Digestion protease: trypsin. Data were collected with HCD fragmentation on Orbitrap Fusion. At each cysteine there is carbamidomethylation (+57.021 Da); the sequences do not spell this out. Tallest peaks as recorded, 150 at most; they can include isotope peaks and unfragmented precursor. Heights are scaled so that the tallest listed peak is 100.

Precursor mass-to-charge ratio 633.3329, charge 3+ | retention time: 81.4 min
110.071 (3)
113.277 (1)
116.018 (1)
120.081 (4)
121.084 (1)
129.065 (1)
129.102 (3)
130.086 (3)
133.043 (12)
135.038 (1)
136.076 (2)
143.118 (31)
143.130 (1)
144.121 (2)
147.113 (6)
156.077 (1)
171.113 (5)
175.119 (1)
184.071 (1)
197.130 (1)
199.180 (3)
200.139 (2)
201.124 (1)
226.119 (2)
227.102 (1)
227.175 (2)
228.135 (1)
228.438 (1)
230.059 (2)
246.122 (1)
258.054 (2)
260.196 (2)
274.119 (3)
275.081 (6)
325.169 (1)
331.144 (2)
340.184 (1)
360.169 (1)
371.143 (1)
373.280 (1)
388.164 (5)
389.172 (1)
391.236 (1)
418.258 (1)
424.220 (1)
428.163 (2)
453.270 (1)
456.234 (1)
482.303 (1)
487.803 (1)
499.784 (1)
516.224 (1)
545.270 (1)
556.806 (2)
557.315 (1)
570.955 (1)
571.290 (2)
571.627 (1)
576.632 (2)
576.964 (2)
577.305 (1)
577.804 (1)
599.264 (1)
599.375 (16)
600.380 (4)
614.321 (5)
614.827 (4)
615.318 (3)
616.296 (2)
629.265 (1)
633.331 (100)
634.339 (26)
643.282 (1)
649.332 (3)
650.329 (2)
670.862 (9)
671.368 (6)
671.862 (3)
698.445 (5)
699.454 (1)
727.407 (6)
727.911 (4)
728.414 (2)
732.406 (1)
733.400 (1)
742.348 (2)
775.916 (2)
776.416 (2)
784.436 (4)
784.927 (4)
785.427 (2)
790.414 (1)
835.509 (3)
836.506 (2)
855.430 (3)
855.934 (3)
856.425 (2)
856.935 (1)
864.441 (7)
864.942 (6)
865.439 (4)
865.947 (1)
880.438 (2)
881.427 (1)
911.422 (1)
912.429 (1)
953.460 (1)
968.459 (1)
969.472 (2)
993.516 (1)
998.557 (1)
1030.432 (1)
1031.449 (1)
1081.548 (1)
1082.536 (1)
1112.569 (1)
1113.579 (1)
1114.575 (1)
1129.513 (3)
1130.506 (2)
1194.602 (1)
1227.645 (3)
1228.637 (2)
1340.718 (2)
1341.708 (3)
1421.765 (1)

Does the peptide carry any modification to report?
No, none.

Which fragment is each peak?
  147.11 y1
  260.20 y2
  373.28 y3
  599.38 y5
  698.45 y6
  835.51 y7
  418.26 y7 2+
  998.56 y8
  499.78 y8 2+
  556.81 y9 2+
  1227.65 y10
  614.32 y10 2+
  1340.72 y11
  670.86 y11 2+
  727.41 y12 2+
  784.44 y13 2+
  864.44 y14 2+
  576.63 y14 3+
  171.11 b2
  331.14 b3
  129.10 y1-H2O
  130.09 y1-NH3
  775.92 y13-NH3 2+
  855.43 y14-H2O 2+
  428.16 b4-NH3
  143.12 a2
  633.33 precursor 3+
  197.13 int(VP)
  199.18 int(LL-CO)
  200.14 int(NL-CO)
  227.10 int(PE)
  227.18 int(LL)
  228.14 int(NL)
  275.08 int(CN)
  340.18 int(PEL)
  388.16 int(ICN)
  453.27 int(PELI)
  110.07 imm(H)
  133.04 imm(C(cam))
  136.08 imm(Y)
  144.12 a2 13C
  389.17 int(ICN) 13C
  576.96 y14 3+ 13C
  600.38 y5 13C
  614.83 y10 2+ 13C
  671.37 y11 2+ 13C
  699.45 y6 13C
  727.91 y12 2+ 13C
  728.41 y12 2+ 13C2
  776.42 y13-NH3 2+ 13C
  836.51 y7 13C
  855.93 y14-H2O 2+ 13C
  864.94 y14 2+ 13C
  865.44 y14 2+ 13C2
  865.95 y14 2+ 13C3

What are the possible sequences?
GICNLLDNYHVPELIK, confident